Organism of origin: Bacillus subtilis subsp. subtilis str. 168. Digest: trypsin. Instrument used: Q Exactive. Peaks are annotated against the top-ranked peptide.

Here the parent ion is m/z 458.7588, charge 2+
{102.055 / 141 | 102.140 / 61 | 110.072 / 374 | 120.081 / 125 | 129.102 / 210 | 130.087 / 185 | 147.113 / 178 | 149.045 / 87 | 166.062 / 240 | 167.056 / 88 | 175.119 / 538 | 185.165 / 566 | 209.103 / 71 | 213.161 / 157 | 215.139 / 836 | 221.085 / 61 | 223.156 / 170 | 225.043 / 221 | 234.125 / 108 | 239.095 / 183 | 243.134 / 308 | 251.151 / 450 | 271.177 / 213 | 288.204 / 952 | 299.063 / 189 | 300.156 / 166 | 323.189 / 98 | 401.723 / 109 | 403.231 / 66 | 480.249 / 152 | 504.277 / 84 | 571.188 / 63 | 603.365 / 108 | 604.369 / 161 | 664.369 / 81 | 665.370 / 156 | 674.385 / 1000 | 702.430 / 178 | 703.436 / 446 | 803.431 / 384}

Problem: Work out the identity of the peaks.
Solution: 175.119 (y1); 288.204 (y2); 403.231 (y3); 504.277 (y4); 674.385 (y6); 803.431 (y7); 243.134 (b2); 300.156 (b3); 271.177 (y2-NH3); 215.139 (a2); 102.055 (E immonium)

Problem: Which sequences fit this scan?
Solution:
1. IEGITDLR, probability 99%

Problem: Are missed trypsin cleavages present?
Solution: No missed cleavages.

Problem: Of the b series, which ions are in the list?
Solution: b2 and b3.

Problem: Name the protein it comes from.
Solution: DNA gyrase subunit A (gyrA, P05653), residues 286 to 293.

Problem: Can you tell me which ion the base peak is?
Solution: m/z 674.385 = y6; the last 6 residues (GITDLR), charge 1+.